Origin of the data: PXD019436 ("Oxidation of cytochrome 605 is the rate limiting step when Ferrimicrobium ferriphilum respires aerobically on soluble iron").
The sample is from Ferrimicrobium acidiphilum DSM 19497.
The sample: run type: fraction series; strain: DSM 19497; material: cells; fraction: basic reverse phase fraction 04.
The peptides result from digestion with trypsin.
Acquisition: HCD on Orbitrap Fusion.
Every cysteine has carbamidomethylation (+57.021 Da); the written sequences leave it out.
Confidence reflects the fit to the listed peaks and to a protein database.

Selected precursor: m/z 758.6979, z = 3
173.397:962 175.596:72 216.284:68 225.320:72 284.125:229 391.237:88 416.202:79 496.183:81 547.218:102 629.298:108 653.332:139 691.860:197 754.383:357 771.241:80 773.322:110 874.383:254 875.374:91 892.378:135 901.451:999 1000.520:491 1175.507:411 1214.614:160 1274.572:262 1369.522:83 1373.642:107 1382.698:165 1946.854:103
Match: WSN[+0.9840]GTPFTPADVVFTFDMLK 85%
Modified residues: deamidation on N3; Elemental formula: C107H152N22O31S; Calculated mass: 2273.0715 Da; Mass error: +0.2 ppm; Explained intensity: 72%; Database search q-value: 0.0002; Taxon: Ferrimicrobium acidiphilum; Neutral mass: 2273.072 Da
Annotated peaks:
391.237: y3
653.332: y5
754.383: y6
901.451: y7
1000.520: y8
1214.614: y10
1382.698: y12
691.860: y12++
547.218: b5
892.378: b8
1175.507: b11
1274.572: b12
1373.642: b13
773.322: b7-H2O
874.383: b8-H2O
284.125: PAD internal
629.298: PFTPAD internal